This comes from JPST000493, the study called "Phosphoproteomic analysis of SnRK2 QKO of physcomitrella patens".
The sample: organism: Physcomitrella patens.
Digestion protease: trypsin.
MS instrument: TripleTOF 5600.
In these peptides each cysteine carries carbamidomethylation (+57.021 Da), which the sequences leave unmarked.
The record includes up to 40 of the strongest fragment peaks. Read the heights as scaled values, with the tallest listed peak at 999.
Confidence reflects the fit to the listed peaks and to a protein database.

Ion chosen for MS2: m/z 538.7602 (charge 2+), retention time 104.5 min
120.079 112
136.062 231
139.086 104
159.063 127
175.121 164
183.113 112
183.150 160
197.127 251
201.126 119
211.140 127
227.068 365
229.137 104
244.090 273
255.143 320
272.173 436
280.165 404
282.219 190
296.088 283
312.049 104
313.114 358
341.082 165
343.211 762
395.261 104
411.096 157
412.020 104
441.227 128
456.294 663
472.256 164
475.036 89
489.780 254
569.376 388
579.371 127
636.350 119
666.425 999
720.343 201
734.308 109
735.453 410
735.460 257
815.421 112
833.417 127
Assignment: DQS[+79.9663]PLLAPR 99%
Modifications: phosphorylation on S3
Precursor error: -0.4 ppm
Matched intensity: 60%
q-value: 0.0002
Neutral mass: 1075.506 Da
Ions assigned: y(1) at 175.121, y(2) at 272.173, y(3) at 343.211, y(4) at 456.294, y(5) at 569.376, y(6) at 666.425, y(7) at 833.417, b(2) at 244.090, b(3) at 411.096, b(6) at 734.308, y(2)-17 at 255.143, y(7)-98 at 735.453, y(7)-18 at 815.421, b(2)-17 at 227.068, b(3)-98 at 313.114, p-98(2+) at 489.780